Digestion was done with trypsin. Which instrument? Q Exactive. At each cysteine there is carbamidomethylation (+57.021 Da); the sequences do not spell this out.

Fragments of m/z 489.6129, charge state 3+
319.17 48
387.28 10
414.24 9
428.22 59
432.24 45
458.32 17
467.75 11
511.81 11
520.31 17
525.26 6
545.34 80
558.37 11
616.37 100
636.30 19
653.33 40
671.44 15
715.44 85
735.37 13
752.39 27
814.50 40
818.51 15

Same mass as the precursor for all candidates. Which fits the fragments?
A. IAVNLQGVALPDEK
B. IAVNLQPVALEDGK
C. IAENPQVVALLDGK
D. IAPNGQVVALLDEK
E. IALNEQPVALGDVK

Chosen: C (IAENPQVVALLDGK). Matches (b and y ions) = 0 for A, 1 for B, 9 for C, 0 for D and 0 for E.

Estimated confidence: 99%
Peak assignments:
ion	m/z
y6	616.37
y7	715.44
y3	319.17
y4	432.24
y8	814.50
b6	653.33
b7	752.39
b6-NH3	636.30
y10^2	520.31
b7-NH3	735.37
y10-NH3^2	511.81
b5	525.26